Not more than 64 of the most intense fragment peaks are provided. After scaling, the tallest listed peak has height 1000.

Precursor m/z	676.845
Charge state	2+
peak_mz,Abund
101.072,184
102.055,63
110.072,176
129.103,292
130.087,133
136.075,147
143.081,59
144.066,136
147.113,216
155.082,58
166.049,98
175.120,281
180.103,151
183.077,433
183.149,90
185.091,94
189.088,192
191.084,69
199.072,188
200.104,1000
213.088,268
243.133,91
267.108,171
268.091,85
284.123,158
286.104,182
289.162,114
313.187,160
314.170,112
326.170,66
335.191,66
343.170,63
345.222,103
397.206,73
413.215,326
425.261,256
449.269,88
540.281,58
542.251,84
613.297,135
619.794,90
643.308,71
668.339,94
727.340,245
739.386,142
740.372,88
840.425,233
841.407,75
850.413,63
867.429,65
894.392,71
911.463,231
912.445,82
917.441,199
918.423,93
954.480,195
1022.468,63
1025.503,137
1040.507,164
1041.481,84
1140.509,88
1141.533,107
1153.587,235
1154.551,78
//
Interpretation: AQLEALNAEHEK [99%]
PTMs: none
Molecular formula: C57H93N17O21
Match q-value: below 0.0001
Source protein: ELK domain-containing protein (NCU04826, Q7S6K9)
Taxon: Neurospora crassa
Observed mass: 1351.675 Da
Residues whose order the peaks leave open: A1-Q2, A8-E9, H10-E11
Fragment ions: 101.07 imm Q, 102.06 imm E, 110.07 imm H, 129.10 y1-H2O, 130.09 y1-NH3, 147.11 y1, 183.08 b2-NH3, 200.10 b2, 313.19 b3, 314.17 int. LEA, 413.22 y3, 613.30 y5, 668.34 parent-NH3++, 727.34 y6, 840.43 y7, 911.46 y8, 1040.51 y9, 1153.59 y10

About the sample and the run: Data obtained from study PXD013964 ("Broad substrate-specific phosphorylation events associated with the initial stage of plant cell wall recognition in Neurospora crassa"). The sample analysed here came from Neurospora crassa. Sample details: strain: FGSC 2489; genotype: wild type; medium: Vogel's salts, pre-grown on 2% sucrose; treatment: cellobiose; dose: 0.5%; time: 2 minute. Peptides were generated by digestion with trypsin. Acquisition was done on Q Exactive.